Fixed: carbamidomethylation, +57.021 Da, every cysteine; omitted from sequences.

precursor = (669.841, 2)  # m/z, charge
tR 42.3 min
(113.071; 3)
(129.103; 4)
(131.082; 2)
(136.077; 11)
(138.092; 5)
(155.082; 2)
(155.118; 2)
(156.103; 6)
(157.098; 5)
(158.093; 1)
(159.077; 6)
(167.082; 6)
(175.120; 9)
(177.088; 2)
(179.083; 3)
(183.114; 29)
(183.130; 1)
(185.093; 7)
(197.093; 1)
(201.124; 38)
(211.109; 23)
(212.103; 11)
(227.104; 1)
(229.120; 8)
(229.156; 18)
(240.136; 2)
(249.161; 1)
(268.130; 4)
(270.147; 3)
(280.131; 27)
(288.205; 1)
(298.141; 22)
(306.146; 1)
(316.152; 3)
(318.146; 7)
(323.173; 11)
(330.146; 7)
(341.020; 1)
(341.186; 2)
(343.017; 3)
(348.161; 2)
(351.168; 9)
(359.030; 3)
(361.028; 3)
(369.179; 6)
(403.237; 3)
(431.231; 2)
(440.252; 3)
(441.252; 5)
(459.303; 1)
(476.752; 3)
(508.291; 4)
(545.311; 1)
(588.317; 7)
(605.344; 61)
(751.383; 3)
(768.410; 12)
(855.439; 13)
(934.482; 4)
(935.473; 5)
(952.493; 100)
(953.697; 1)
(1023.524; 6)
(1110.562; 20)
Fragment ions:
mz,ion
175.120,y1 +R
288.205,y2 +L
508.291,y4 +GY
605.344,y5 +P
768.410,y6 +Y
855.439,y7 +S
952.493,y8 +P
476.752,y8²⁺
1023.524,y9 +A
1110.562,y10 +S
229.120,b2 +EV
316.152,b3 +S
158.093,y1-NH3
588.317,y5-NH3
751.383,y6-NH3
934.482,y8-H2O
935.473,y8-NH3
211.109,b2-H2O
298.141,b3-H2O
369.179,b4-H2O
201.124,a2
131.082,int. SA-CO
155.082,int. PG
157.098,int. PS-CO
159.077,int. SA
167.082,int. PS-H2O
185.093,int. PS
318.146,int. YPG
431.231,int. PGYL
136.077,imm. Y
Possible peptides: {"EVSAPSYPGYLR": "99%"}
Molecular formula: C61H91N15O19; Intensity explained: 69%; Bonds covered: 9 of 11

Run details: Organism(s): Homo sapiens. Fragmentation technique: HCD.